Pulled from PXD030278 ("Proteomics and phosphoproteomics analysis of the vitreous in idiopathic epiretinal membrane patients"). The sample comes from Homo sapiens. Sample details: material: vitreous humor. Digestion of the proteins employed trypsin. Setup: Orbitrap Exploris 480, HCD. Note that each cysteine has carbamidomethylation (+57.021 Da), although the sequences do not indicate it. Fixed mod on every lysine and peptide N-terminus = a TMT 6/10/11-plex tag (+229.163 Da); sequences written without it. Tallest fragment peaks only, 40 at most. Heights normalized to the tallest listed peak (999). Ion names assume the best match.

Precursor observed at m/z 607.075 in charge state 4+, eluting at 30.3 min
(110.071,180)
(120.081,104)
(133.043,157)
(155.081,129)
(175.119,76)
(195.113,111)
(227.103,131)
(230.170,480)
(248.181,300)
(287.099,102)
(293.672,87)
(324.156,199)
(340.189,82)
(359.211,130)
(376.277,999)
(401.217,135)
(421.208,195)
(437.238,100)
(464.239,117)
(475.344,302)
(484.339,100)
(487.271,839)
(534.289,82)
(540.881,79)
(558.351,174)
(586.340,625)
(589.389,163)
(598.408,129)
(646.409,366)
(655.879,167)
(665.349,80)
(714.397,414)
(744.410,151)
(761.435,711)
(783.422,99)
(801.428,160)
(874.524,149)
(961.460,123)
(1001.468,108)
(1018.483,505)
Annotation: 376.277 (y1 +K), 475.344 (y2 +V), 589.389 (y3 +N), 646.409 (y4 +G), 761.435 (y5 +N[Deamidated]), 874.524 (y6 +L), 655.879 (y10 2+), 359.211 (b1 +E), 487.271 (b2 +Q), 586.340 (b3 +V), 714.397 (b4 +Q), 801.428 (b5 +S), 961.460 (b6 +C), 1018.483 (b7 +G), 744.410 (y5-NH3), 783.422 (b5-H2O), 155.081 (int(GP)), 195.113 (int(PP)), 227.103 (int(PE)), 287.099 (int(N[Deamidated]GN)), 324.156 (int(PPE)), 340.189 (int(PEL)), 421.208 (int(PPPE)), 437.238 (int(PPEL)), 534.289 (int(PPPEL)), 665.349 (int(PPELLN[Deamidated])), 133.043 (imm(C(cam))), 230.170 (intact tag)
Call: EQVQSCGPPPELLN[Deamidated]GNVK 0.99
Mods: deamidation on N14 | Explained intensity: 83% | Bond coverage: 14 of 17 | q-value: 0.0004 | Organism: Homo sapiens | Precursor neutral mass: 2424.271 Da | Stretches of unproven order: P9-L12